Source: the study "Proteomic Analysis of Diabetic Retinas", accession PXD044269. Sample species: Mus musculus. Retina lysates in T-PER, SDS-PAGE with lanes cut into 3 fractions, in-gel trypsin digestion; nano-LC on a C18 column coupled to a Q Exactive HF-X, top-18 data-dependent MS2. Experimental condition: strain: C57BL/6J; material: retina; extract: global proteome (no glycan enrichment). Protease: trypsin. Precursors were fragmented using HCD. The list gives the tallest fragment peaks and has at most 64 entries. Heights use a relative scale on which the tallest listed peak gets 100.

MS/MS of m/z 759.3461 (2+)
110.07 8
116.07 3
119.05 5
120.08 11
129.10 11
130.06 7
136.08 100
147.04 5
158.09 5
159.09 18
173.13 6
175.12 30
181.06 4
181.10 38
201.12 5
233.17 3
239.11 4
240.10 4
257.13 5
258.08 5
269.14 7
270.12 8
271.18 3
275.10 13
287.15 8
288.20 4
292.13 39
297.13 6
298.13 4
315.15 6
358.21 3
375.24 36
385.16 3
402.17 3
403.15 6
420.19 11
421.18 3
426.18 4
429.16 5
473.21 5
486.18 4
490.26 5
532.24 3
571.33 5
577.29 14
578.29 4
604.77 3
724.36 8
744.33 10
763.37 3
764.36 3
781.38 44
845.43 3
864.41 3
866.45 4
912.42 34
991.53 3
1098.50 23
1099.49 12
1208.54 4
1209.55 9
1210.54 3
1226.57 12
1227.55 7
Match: YQQWMGFSDSIR (prob. 99%)
Mods: none
Chemical formula: C68H96N18O20S
Precursor error: +0.5 ppm
Explained intensity: 68%
Backbone bonds with an ion: 10 of 11
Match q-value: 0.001
Measured neutral mass: 1516.678 Da
Order not shown by the fragments: Y1-Q2
Assigned peaks: 120.08 (imm. F), 136.08 (imm. Y), 158.09 (y1-NH3+), 159.09 (imm. W), 173.13 (internal-SI-CO), 175.12 (y1+), 201.12 (internal-SI), 271.18 (y2-NH3+), 275.10 (b2-NH3+), 287.15 (internal-QW-CO), 288.20 (y2+), 292.13 (b2+), 315.15 (internal-QW), 358.21 (y3-NH3+), 375.24 (y3+), 420.19 (b3+), 490.26 (y4+), 577.29 (y5+), 604.77 (y10-H2O++), 724.36 (y6+), 763.37 (y7-H2O+), 764.36 (y7-NH3+), 781.38 (y7+), 912.42 (y8+), 1098.50 (y9+), 1208.54 (y10-H2O+), 1209.55 (y10-NH3+), 1226.57 (y10+)